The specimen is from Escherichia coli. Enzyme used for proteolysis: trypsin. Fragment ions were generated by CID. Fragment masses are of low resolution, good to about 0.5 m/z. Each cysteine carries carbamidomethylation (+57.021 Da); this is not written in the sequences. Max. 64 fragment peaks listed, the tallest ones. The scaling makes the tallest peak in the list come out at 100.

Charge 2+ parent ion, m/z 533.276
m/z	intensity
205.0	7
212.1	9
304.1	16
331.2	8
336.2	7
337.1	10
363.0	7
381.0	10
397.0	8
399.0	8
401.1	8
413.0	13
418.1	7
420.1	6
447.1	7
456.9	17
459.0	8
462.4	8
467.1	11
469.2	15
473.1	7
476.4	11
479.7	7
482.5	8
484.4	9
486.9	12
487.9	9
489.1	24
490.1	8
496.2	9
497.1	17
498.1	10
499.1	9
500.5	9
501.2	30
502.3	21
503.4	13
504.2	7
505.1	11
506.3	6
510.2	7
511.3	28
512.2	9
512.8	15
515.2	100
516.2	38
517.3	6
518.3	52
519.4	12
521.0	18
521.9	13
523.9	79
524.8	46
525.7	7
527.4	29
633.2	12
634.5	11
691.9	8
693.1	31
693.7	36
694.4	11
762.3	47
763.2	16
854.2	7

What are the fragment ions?
205.0 (b2), 304.1 (b3), 401.1 (y3), 523.9 (precursor-H2O²⁺), 633.2 (y5), 762.3 (y6), 763.2 (y6 M+1)

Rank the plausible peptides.
#1 M[Oxidation]GVEMTLLR 98%

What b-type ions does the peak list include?
b2 and b3.

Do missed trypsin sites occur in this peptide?
The peptide contains none.

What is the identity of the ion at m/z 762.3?
m/z 762.3 is labelled y6, which refers to the last 6 residues (EMTLLR), charge 1+.

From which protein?
DNA polymerase III subunit tau (dnaX, P06710), residues 347 to 355.